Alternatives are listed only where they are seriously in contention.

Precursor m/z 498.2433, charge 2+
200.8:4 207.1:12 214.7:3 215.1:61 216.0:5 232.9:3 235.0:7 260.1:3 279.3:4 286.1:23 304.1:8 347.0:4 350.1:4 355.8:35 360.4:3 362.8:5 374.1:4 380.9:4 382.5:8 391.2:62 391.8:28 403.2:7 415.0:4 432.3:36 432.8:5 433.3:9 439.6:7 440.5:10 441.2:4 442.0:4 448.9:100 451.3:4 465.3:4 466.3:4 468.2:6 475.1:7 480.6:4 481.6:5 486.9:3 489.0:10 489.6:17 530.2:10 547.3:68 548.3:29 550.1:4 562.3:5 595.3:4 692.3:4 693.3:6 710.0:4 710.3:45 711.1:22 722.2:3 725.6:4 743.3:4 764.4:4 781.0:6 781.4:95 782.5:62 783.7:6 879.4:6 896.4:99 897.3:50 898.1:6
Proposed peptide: VDAYDKER
Match confidence: 0.99
Competing matches: none found
Mods: none
Theoretical neutral mass: 994.4720 Da
Bond coverage: 6 of 7
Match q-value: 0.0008
Peptide ends: one end was not made by the enzyme
Assignments: 304.1 y2 +ER | 432.3 y3 +K | 547.3 y4 +D | 710.3 y5 +Y | 355.8 y5^2 | 781.4 y6 +A | 391.2 y6^2 | 896.4 y7 +D | 448.9 y7^2 | 215.1 b2 +VD | 286.1 b3 +A | 530.2 y4-17 | 693.3 y5-17 | 764.4 y6-17 | 879.4 y7-17 | 489.0 parent-18^2 | 548.3 y4 isotope | 782.5 y6 isotope | 897.3 y7 isotope

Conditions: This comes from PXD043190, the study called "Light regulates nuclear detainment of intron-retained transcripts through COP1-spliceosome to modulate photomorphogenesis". The sample derives from Arabidopsis thaliana. Sample conditions: genotype: DCS5 overexpression (YFP tag); treatment: immunoprecipitation bait DCS5 (YFP tag). Enzyme used for proteolysis: trypsin. The fragmentation method was HCD, and the measurements were made on Orbitrap Fusion. MS2 resolution: low (0.5 m/z tolerance).